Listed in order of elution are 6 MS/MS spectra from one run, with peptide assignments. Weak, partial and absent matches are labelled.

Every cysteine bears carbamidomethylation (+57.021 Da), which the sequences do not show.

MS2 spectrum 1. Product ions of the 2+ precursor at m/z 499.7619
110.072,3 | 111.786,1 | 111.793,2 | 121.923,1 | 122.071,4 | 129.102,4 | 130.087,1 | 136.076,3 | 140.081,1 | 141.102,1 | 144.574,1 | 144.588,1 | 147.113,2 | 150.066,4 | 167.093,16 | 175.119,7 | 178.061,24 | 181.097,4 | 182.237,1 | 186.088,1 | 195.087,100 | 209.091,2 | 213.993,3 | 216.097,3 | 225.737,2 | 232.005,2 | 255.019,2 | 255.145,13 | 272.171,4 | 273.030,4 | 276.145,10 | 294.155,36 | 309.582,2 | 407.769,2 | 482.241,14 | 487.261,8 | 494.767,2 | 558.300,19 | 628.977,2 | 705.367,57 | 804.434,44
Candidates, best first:
#1 GHVFASQPR	almost certain, 99%
Modified residues: none | Calculated monoisotopic mass: 997.5094 Da | Mass error: -0.1 ppm | Matched intensity: 77%
Annotated peaks:
- 175.119: y1 +R
- 272.171: y2 +P
- 487.261: y4 +SQ
- 558.300: y5 +A
- 705.367: y6 +F
- 804.434: y7 +V
- 195.087: b2 +GH
- 294.155: b3 +V
- 255.145: y2-NH3
- 276.145: b3-H2O
- 167.093: a2
- 216.097: int. SQ
- 110.072: imm H

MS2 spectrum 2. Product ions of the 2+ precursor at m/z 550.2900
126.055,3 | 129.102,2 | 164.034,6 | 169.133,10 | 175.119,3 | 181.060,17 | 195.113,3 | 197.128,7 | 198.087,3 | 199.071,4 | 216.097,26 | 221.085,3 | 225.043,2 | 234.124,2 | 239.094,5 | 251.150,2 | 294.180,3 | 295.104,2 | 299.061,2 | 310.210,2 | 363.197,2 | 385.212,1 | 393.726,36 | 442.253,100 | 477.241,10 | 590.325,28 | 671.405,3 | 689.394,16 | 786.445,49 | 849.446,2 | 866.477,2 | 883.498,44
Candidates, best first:
#1 SQ(deam)PPVLNTSR	about even, 60%
#2 SQPPVLNTSR at M+1	less likely, 35%
Either deamidation, or the instrument picked a heavier isotope.
Annotated peaks (first sequence):
- 175.119: y1 +R
- 363.197: y3 +TS
- 477.241: y4 +N
- 590.325: y5 +L
- 689.394: y6 +V
- 786.445: y7 +P
- 393.726: y7++
- 883.498: y8 +P
- 442.253: y8++
- 385.212: y7-NH3++
- 866.477: y8-NH3
- 199.071: b2-H2O
- 169.133: int. PV-CO
- 195.113: int. PP
- 197.128: int. PV
- 198.087: int. NT-H2O
- 216.097: int. NT
- 294.180: int. PPV
- 310.210: int. PVL

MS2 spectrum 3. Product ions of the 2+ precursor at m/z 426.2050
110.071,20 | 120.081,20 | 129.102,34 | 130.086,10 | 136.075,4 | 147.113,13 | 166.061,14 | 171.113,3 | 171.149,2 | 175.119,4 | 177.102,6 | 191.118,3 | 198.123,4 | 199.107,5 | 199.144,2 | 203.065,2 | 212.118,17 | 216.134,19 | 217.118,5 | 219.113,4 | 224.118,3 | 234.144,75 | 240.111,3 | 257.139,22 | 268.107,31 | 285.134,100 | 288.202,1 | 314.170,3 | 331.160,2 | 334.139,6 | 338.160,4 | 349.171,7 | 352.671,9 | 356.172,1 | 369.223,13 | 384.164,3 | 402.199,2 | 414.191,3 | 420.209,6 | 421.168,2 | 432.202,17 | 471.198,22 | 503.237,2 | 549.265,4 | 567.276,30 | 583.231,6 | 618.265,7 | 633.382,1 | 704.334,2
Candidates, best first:
#1 FHFADSK	almost certain, 99%
Modified residues: none | Calculated monoisotopic mass: 850.3974 Da | Mass error: -2.2 ppm | Matched intensity: 78%
Annotated peaks:
- 147.113: y1 +K
- 234.144: y2 +S
- 349.171: y3 +D
- 420.209: y4 +A
- 567.276: y5 +F
- 704.334: y6 +H
- 352.671: y6++
- 285.134: b2 +FH
- 432.202: b3 +F
- 503.237: b4 +A
- 618.265: b5 +D
- 129.102: y1-H2O
- 130.086: y1-NH3
- 216.134: y2-H2O
- 217.118: y2-NH3
- 331.160: y3-H2O
- 402.199: y4-H2O
- 549.265: y5-H2O
- 414.191: b3-H2O
- 257.139: a2
- 191.118: int. FA-CO
- 203.065: int. DS
- 219.113: int. FA
- 334.139: int. FAD
- 356.172: int. HFA
- 421.168: int. FADS
- 471.198: int. HFAD
- 110.071: imm H
- 120.081: imm F

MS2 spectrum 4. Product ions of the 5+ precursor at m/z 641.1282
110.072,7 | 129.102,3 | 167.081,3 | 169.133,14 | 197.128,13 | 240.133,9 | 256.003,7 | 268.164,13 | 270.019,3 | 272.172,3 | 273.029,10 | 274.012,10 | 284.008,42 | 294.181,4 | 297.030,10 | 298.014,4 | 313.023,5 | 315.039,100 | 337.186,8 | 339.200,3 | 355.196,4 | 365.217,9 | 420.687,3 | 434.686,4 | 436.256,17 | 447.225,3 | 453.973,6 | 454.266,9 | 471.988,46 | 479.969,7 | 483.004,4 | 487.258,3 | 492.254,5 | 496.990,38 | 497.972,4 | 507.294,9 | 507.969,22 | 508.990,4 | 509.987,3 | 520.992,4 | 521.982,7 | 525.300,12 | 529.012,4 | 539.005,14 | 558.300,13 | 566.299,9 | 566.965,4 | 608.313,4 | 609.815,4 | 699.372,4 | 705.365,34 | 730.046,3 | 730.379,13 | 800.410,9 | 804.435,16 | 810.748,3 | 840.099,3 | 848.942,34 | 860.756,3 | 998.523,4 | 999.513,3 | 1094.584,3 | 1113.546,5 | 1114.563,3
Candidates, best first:
#1 PVASVAPSASM(ox)PGSHLPPLYLDGHVFASQPR	almost certain, 99%
Modified residues: oxidation on M11 | Calculated monoisotopic mass: 3200.6077 Da | Mass error: -1.0 ppm | Matched intensity: 37%
Annotated peaks:
- 272.172: y2 +PR
- 487.258: y4 +SQ
- 558.300: y5 +A
- 705.365: y6 +F
- 804.435: y7 +V
- 998.523: y9 +GH
- 1113.546: y10 +D
- 800.410: y14++
- 848.942: y15++ +P
- 566.299: y15+++
- 1094.584: y20++
- 730.046: y20+++
- 860.756: y24+++
- 197.128: b2 +PV
- 268.164: b3 +A
- 355.196: b4 +S
- 454.266: b5 +V
- 525.300: b6 +A
- 337.186: b4-H2O
- 436.256: b5-H2O
- 507.294: b6-H2O
- 169.133: a2
- 492.254: int. PGSHL
- 699.372: int. PPLYLD
- 110.072: imm H

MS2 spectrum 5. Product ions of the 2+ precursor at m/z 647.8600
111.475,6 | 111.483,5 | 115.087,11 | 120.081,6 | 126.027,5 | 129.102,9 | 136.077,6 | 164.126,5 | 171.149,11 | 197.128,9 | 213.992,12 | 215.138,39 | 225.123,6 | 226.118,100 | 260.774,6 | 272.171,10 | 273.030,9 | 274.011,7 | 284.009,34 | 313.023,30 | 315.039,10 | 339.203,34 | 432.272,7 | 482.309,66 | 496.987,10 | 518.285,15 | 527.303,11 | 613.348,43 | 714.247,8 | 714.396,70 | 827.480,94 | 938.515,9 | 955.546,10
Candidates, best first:
#1 Q(deam)LPQLTMPLPR	highly likely, 95%
Modified residues: deamidation on Q1 | Calculated monoisotopic mass: 1293.7115 Da | Mass error: -4.7 ppm | Matched intensity: 70%
Annotated peaks:
- 272.171: y2 +PR
- 482.309: y4 +PL
- 613.348: y5 +M
- 714.396: y6 +T
- 827.480: y7 +L
- 955.546: y8 +Q
- 938.515: y8-NH3
- 518.285: y9-NH3++
- 225.123: b2-H2O
- 215.138: a2
- 226.118: int. PQ
- 339.203: int. LPQ

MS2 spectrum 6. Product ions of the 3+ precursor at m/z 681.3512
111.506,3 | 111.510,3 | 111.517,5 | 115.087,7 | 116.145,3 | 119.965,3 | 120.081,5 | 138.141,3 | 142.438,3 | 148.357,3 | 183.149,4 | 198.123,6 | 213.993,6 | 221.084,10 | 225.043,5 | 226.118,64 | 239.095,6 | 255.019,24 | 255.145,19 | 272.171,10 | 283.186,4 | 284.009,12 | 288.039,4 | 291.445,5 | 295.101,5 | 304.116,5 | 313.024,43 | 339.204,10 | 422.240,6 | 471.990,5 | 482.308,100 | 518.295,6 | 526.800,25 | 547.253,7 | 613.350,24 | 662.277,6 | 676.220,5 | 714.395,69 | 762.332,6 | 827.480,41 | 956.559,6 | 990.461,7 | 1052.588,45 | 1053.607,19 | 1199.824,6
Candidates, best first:
#1 ASQM(ox)LDSQLPQLTMPLPR	highly likely, 90%
Modified residues: oxidation on M4 | Calculated monoisotopic mass: 2041.0336 Da | Mass error: -0.9 ppm | Matched intensity: 65%
Annotated peaks:
- 272.171: y2 +PR
- 482.308: y4 +PL
- 613.350: y5 +M
- 714.395: y6 +T
- 827.480: y7 +L
- 1052.588: y9 +PQ
- 526.800: y9++
- 547.253: b5
- 662.277: b6 +D
- 990.461: b9 +SQL
- 255.145: y2-NH3
- 198.123: int. PQ-CO
- 226.118: int. PQ
- 339.204: int. QLP

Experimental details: The sample analysed here came from Homo sapiens. Fragmentation technique: HCD.